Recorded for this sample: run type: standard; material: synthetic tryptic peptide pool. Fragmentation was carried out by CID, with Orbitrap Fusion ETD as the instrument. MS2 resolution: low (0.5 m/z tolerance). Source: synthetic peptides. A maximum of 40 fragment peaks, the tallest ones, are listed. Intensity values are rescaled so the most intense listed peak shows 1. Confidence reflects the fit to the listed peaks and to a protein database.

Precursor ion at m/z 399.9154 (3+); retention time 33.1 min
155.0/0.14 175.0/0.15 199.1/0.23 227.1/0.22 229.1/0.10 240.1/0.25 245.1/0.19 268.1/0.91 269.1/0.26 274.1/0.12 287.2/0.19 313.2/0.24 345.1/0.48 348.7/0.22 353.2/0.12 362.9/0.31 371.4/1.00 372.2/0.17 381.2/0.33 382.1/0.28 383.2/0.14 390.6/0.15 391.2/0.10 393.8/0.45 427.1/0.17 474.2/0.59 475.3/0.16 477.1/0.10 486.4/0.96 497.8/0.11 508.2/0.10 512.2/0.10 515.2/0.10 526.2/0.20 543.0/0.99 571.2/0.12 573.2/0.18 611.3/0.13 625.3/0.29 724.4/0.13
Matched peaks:
  175.0 y(1) +R
  274.1 y(2) +V
  345.1 y(3) +A
  474.2 y(4) +E
  573.2 y(5) +V
  287.2 y(5)^2
  486.4 y(8)^2 +RIE
  543.0 y(9)^2 +L
  227.1 b(2) +IL
  625.3 b(5) +RIE
  313.2 b(5)^2
  724.4 b(6) +V
  362.9 b(6)^2
  427.1 b(7)^2 +E
  512.2 b(9)^2 +AV
  199.1 a(2)
  393.8 precursor-H2O^3
  475.3 y(4) isotope
Sequences that fit:
* ILRIEVEAVR, high
Mods: none
Error: +0.2 ppm
Explained intensity: 53%
Observed mass: 1196.724 Da
Termini: one end was not made by the enzyme
Residues whose order the peaks leave open: R3-E5